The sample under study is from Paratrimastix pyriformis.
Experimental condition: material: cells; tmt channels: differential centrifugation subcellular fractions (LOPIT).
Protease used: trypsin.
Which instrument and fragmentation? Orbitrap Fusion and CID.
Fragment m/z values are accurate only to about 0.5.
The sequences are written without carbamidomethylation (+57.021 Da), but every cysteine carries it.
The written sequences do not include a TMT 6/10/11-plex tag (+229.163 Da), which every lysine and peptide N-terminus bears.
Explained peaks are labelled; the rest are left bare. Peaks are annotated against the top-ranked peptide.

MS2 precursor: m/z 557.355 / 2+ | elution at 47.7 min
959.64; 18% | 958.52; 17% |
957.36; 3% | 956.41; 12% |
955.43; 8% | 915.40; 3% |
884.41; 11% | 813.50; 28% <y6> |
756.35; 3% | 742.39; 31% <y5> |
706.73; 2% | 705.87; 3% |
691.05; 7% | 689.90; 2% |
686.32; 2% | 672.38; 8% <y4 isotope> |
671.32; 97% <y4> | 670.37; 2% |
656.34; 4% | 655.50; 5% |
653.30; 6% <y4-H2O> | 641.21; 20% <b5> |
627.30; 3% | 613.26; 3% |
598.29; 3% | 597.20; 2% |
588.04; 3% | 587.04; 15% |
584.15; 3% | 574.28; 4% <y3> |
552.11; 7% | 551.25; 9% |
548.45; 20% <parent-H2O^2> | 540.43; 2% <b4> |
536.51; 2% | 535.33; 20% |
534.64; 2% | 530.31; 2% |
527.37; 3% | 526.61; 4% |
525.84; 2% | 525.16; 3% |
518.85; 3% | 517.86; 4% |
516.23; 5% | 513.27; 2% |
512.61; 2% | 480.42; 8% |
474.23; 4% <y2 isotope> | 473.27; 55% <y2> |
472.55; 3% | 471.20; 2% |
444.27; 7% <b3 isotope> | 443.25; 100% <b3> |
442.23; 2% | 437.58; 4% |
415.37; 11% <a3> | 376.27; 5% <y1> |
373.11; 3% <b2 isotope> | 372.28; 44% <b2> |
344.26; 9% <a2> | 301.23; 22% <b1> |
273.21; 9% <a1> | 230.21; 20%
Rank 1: AAAPTPK, secure, 99%
Elemental formula: C45[13C]8H90N10[15N]2O13
Monoisotopic mass: 1112.6959 Da
Backbone bonds with an ion: 6 of 6
Measured neutral mass: 1112.695 Da
Stretches of unproven order: none